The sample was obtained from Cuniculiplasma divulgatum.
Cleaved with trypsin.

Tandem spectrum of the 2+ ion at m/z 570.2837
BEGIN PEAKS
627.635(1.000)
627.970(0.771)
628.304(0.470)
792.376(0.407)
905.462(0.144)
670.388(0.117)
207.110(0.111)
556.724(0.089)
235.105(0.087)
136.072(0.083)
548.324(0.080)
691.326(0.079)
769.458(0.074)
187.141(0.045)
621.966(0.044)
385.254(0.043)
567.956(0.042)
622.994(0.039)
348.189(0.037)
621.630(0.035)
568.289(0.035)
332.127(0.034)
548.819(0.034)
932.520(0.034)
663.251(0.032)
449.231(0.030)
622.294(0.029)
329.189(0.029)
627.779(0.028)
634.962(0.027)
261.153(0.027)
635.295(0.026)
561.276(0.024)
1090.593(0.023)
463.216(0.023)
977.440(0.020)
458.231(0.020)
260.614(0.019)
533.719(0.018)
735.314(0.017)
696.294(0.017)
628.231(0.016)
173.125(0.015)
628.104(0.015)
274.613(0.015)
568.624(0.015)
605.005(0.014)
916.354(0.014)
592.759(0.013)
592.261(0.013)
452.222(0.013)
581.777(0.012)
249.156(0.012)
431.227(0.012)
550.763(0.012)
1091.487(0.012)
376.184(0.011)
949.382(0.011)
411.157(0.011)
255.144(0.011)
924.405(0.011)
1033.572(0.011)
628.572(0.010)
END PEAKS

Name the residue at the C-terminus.
Lysine, i.e. K.

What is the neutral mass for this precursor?
First m/z − 1.00728, then × 2: 1138.553 Da.

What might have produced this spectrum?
{"AYITIDSDNK": "high"}

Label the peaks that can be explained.
207.11: a2
235.11: b2
261.15: y2
348.19: b3
376.18: y3
431.23: b4-H2O
449.23: b4
463.22: y4
561.28: precursor-H2O++
691.33: y6
792.38: y7
905.46: y8

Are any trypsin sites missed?
It has none.